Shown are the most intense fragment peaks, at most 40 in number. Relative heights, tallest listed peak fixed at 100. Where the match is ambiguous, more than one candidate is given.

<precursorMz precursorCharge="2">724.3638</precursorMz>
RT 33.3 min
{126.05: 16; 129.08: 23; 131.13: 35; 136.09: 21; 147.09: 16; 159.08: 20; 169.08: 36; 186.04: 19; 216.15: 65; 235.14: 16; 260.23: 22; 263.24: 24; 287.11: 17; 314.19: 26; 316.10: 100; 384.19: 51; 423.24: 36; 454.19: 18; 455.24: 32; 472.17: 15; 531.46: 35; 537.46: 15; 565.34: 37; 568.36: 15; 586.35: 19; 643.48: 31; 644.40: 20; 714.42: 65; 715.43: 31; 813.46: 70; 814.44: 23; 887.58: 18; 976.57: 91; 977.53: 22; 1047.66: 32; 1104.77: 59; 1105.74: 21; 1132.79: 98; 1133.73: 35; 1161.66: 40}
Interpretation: SAGANAYVAGYYLK [high]
Molecular formula: C67H98N16O20 | Theoretical neutral mass: 1446.7143 Da | Mass error: -0.9 ppm | Cleavages seen: 12 of 13 | From protein: SIMPL domain-containing protein (MCON_1476, F4BTC7) | Precursor neutral mass: 1446.713 Da
Interpreted peaks:
y1-H2O	129.08
a2	131.13
imm. Y	136.09
y1	147.09
b2	159.08
b3	216.15
y2	260.23
b4	287.11
b5-NH3	384.19
y3	423.24
b6-H2O	454.19
b6-NH3	455.24
b6	472.17
y4-H2O	568.36
y4	586.35
y5	643.48
y6	714.42
y7	813.46
y7 iso1	814.44
y8	976.57
y8 iso1	977.53
y9	1047.66
y10	1161.66

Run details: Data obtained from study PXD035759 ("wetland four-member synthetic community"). The peptides come from proteins digested with trypsin. Instrument = LTQ Orbitrap Elite; fragmentation = HCD. Fragment tolerance: 0.5 m/z.